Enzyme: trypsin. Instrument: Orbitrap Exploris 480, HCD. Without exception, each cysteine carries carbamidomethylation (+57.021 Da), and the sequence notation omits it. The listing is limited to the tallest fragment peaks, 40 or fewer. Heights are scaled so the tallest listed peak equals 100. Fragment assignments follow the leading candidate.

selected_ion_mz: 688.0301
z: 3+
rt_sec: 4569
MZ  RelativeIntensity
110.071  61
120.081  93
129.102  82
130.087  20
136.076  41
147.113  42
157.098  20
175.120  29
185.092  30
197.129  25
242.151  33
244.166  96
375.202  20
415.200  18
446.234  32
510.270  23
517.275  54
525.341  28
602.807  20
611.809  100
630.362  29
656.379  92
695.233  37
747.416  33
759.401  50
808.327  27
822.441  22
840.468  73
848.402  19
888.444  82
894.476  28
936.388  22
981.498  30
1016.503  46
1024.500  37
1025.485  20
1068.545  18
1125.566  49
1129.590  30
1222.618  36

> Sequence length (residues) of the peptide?
Residues: 19.

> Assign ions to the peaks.
120.081,immonium F
129.102,y1-H2O
130.087,y1-NH3
147.113,y1
157.098,int SP-CO
185.092,int SP
197.129,int PV
244.166,y2
415.200,int SPVM
525.341,b5
602.807,y11-H2O 2+
611.809,y11 2+
656.379,b6
747.416,y6
822.441,b8-H2O
840.468,b8
894.476,y7
981.498,y8
1068.545,y9
1125.566,y10
1222.618,y11

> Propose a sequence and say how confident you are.
KLSPVMPSPGSSFDQFLPK
Est. probability: 99%

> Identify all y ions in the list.
y1, y2, y6, y7, y8, y9, y10 and y11.

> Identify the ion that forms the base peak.
m/z 611.809: y11 2+, the last 11 residues (PGSSFDQFLPK), charge 2+.

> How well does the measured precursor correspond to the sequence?
The error is +3.9 ppm relative to the theoretical m/z of 688.0274.

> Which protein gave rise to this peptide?
LIM domain only 7 (Lmo7, A0AAQ4VMW3), residues 353 to 371.